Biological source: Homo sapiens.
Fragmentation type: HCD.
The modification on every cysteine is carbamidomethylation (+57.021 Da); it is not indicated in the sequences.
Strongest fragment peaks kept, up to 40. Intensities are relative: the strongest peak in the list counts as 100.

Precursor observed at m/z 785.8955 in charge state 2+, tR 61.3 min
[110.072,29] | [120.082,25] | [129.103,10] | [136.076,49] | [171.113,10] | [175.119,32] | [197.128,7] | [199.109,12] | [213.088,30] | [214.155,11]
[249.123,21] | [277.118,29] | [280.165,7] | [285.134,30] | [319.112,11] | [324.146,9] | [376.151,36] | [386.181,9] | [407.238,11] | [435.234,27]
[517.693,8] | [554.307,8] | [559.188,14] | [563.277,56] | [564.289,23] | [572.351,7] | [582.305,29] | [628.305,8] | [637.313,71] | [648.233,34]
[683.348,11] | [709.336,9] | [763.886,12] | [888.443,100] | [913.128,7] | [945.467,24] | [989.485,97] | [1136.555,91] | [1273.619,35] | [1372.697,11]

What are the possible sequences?
TPVHFTPLDSSVDR, very high

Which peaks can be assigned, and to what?
imm H: 110.072
imm F: 120.082
a2: 171.113
y1: 175.119
internal-PV: 197.128
b2: 199.109
internal-FT: 249.123
b3-18: 280.165
internal-HF: 285.134
internal-HFT: 386.181
a4: 407.238
b4: 435.234
a5: 554.307
y5: 563.277
b5-18: 564.289
b5: 582.305
y11-18^2+: 628.305
y11^2+: 637.313
b6: 683.348
y8: 888.443
y9: 989.485
y10: 1136.555
y11: 1273.619
y12: 1372.697

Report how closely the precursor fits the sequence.
Against the calculated m/z of 785.8966, the error is -1.4 ppm.